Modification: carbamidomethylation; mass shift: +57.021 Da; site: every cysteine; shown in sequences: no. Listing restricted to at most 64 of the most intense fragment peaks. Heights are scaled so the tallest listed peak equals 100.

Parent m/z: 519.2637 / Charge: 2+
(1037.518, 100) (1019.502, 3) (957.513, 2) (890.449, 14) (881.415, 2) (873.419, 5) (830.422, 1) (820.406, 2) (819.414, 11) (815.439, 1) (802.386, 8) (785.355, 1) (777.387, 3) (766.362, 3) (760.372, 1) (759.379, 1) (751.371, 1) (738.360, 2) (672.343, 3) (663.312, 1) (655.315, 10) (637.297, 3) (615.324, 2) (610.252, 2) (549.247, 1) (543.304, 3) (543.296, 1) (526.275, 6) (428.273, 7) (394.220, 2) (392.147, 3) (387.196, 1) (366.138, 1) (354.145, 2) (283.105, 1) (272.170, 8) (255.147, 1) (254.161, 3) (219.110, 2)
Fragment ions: {"219.110": "b2+", "254.161": "y2-H2O+", "255.147": "y2-NH3+", "272.170": "y2+", "392.147": "int. FED", "428.273": "y3+", "526.275": "y4-NH3+", "543.304": "y4+", "610.252": "b5+", "655.315": "y5-NH3+", "672.343": "y5+", "738.360": "a6+", "766.362": "b6+", "802.386": "y6-NH3+", "819.414": "y6+", "873.419": "y7-NH3+", "890.449": "y7+", "1037.518": "precursor+"}
Best hit: FAFEDRPR
Confidence: 0.99
Theoretical neutral mass: 1036.5090 Da | Precursor mass error: +3.7 ppm | Intensity explained: 84% | Bonds covered: 6 of 7 | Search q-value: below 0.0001 | Organism: Caulobacter vibrioides | Neutral mass: 1036.513 Da | Order not shown by the fragments: P7-R8

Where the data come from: Organism of origin: Caulobacter vibrioides NA1000. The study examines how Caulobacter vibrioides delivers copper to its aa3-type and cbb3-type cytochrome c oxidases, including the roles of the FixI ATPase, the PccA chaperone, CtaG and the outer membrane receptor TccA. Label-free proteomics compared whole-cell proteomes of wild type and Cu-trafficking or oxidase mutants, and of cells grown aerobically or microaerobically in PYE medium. The sample: strain: NA1000; material: whole cells. The sample was digested using trypsin. MS/MS acquired on timsTOF Pro.